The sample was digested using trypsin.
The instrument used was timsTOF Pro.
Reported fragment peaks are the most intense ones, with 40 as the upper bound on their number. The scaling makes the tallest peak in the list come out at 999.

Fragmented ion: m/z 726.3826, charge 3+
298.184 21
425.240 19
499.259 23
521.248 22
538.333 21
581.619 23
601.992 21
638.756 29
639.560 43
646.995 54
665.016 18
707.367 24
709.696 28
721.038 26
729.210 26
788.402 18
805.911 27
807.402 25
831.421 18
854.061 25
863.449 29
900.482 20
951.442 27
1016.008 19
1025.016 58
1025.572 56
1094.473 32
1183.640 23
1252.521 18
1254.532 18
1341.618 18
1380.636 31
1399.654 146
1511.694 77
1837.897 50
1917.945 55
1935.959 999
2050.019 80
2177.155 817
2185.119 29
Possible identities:
  KLPDLVLGTEDNRYSLSEK: 0.90
Formula: C95H157N25O33
Precursor error: -5.3 ppm
Intensity explained: 41%
Precursor neutral mass: 2176.126 Da
Stretches of unproven order: P3-L5, L7-G8, T9-E18
Fragment annotation: y14 2+ (805.911), b18 2+ (1016.008), y18 2+ (1025.016), y11 (1341.618), y12-H2O (1380.636), y13 (1511.694), y17-H2O (1917.945), y17 (1935.959)